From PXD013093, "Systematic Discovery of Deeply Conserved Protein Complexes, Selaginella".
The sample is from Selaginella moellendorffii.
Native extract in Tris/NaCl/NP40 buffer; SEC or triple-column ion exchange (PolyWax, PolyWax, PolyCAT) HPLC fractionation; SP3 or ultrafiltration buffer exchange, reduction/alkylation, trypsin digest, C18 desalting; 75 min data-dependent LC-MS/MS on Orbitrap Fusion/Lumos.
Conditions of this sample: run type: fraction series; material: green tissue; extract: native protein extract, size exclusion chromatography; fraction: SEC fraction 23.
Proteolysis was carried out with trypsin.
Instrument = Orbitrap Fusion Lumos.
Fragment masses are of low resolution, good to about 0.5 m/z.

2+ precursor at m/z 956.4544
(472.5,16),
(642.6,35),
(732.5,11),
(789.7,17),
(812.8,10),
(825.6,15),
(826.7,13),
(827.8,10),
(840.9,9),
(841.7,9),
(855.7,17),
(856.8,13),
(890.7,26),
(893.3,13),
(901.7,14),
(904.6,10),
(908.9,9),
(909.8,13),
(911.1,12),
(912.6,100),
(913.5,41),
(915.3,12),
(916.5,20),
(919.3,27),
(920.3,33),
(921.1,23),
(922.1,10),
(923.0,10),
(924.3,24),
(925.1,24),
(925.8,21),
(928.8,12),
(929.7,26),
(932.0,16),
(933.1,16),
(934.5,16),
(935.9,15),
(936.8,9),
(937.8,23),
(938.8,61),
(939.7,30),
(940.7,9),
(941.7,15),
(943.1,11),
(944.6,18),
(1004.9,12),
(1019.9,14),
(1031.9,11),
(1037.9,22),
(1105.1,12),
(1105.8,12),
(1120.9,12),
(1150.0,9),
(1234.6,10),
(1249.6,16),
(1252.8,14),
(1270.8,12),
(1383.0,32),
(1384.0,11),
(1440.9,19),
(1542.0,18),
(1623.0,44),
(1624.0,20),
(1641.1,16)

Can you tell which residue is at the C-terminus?
Arginine, R.

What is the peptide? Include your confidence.
SAEEIDM(ox)TETFGLTVPR (confident)

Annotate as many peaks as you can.
y4 (472.5), y6 (642.6), y7 (789.7), y8 (890.7), y9 (1019.9), y10 (1120.9), y12 (1383.0), b11 (1270.8), b13 (1440.9), b14 (1542.0), b15 (1641.1), b10-H2O (1105.8), b11-H2O (1252.8), b15-H2O (1623.0), y12+i (1384.0), b15-H2O+i (1624.0)

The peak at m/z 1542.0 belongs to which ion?
It is b14 at m/z 1542.0: the first 14 residues (SAEEIDMTETFGLT), charge 1+.

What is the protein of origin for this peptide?
Cytochrome P450-dependent monooxygenase (B2XCI4), residues 486 to 502; the same sequence is also encoded elsewhere (other genes: 2).